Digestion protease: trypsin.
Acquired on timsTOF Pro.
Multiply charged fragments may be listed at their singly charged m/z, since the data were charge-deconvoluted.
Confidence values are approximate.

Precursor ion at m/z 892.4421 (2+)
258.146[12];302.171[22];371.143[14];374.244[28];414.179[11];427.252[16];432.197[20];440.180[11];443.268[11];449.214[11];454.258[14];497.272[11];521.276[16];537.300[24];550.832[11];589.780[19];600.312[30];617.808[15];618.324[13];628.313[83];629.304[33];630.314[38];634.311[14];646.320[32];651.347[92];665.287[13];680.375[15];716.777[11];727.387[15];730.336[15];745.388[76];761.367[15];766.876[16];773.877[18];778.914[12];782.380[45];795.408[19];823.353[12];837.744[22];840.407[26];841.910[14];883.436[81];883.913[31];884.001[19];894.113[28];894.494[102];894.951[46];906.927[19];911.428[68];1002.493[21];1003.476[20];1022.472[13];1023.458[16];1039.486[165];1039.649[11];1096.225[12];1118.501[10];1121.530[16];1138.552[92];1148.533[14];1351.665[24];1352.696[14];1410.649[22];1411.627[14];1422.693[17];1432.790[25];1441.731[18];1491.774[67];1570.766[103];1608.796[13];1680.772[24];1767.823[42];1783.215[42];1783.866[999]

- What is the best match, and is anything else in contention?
  NVMSK[hydroxyisobutyryl]VQEMNYVQK
Conf.: probable, 90%
Competing matches: n/a

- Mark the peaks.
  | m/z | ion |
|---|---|
| 258.15 | y2-NH3 |
| 374.24 | y3 |
| 414.18 | b4-H2O |
| 432.20 | b4 |
| 537.30 | y4 |
| 618.32 | a5 |
| 628.31 | b5-H2O |
| 629.30 | b5-NH3 |
| 634.31 | y5-NH3 |
| 646.32 | b5 |
| 651.35 | y5 |
| 727.39 | b6-H2O |
| 745.39 | b6 |
| 782.38 | y6 |
| 883.44 | precursor-H2O++ |
| 883.91 | precursor-NH3++ |
| 911.43 | y7 |
| 1002.49 | b8 |
| 1022.47 | y8-NH3 |
| 1039.49 | y8 |
| 1121.53 | y9-NH3 |
| 1138.55 | y9 |
| 1352.70 | y10 |
| 1410.65 | b11 |
| 1422.69 | y11-NH3 |
| 1570.77 | y12 |
| 1783.87 | precursor |

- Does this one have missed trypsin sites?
  Zero.

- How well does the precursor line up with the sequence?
  Compared with the calculated m/z (892.4395), the error amounts to +2.9 ppm.

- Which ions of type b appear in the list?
  b4, b5, b6, b8 and b11.

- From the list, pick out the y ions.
  y3, y4, y5, y6, y7, y8, y9, y10 and y12.